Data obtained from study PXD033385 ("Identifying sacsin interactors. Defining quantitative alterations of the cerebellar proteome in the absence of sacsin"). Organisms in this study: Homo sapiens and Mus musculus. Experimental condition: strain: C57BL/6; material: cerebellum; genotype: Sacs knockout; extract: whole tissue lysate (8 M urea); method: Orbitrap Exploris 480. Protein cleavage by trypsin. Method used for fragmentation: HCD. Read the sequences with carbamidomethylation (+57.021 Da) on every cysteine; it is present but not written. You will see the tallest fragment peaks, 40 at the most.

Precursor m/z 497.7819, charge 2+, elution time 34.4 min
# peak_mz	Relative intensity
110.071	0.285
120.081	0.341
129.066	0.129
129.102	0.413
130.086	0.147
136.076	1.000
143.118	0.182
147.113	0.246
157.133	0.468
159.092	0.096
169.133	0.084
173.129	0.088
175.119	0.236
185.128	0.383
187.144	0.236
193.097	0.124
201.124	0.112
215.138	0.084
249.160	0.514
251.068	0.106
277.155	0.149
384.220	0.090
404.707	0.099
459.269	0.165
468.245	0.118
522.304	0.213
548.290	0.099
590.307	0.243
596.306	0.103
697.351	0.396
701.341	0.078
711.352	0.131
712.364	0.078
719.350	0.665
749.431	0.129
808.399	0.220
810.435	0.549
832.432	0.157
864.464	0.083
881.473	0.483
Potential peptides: {"IALTQSFSK": 0.99}
Mods: none
Elemental formula: C45H75N11O14
Mass error: -0.3 ppm
Explained intensity: 38%
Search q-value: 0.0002
Order taken from the database: S6-S8
Annotation: y7 at 810.435, y8 at 881.473, a2 at 157.133, y1-H2O at 129.102, y6 at 697.351, b2 at 185.128, Imm-F at 120.081, y1 at 147.113, y1-NH3 at 130.086, y4 at 468.245, y5 at 596.306